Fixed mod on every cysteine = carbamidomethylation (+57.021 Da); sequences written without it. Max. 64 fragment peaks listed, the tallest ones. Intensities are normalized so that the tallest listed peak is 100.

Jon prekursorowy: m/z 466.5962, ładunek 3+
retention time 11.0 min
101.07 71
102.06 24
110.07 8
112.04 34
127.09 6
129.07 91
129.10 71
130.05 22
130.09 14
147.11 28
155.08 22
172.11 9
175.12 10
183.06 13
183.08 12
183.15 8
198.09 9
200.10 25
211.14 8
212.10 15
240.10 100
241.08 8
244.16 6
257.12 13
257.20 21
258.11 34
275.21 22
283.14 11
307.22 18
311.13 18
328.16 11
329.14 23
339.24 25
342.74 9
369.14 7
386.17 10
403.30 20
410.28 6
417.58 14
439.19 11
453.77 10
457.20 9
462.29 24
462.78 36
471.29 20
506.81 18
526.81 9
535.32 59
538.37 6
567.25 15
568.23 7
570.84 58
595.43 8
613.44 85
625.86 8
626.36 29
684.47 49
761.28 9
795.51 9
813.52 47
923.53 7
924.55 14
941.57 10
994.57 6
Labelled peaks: y1 at 147.11; y2 at 275.21; y3 at 403.30; y5 at 613.44; y5^2 at 307.22; y6 at 684.47; y6^2 at 342.74; y7 at 813.52; y8 at 941.57; y8^2 at 471.29; y9^2 at 506.81; y10^2 at 535.32; y11^2 at 570.84; b1 at 130.05; b2 at 258.11; b3 at 329.14; b4 at 386.17; b5 at 457.20; y1-18 at 129.10; y1-17 at 130.09; y2-18 at 257.20; y7-18 at 795.51; y8-17 at 924.55; y8-18^2 at 462.29; y8-17^2 at 462.78; y10-17^2 at 526.81; y12-18^2 at 625.86; y12-17^2 at 626.36; b2-18 at 240.10; b2-17 at 241.08; b3-18 at 311.13; b4-17 at 369.14; b5-18 at 439.19; b6-18 at 567.25; b6-17 at 568.23; a1 at 102.06; int. AG at 129.07; int. QA-28 at 172.11; int. PI-28 at 183.15; int. QA at 200.10; int. PI at 211.14; int. QAG at 257.12; int. QAGA at 328.16; int. PIK at 339.24; int. APIK at 410.28; imm Q at 101.07
Best hit: [Acetyl]-SQAGAQEAPIKKK
Estimated probability: 0.99
Calculated monoisotopic mass: 1396.7674 Da
Precursor mass error: -0.5 ppm
Matched intensity: 86%
Backbone bonds with an ion: 11 of 12
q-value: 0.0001
Observed mass: 1396.767 Da

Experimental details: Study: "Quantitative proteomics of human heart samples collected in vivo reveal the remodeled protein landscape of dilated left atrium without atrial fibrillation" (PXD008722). The biological material was derived from Homo sapiens. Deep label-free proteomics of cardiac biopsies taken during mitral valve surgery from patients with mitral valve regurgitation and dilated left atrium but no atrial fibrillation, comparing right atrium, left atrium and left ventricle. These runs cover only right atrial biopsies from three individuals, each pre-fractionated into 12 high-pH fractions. Sample details: material: right atrium biopsy; clinical group: mitral valve regurgitation; fraction: 2. Peptides were generated by digestion with trypsin. Acquisition: HCD on Q Exactive.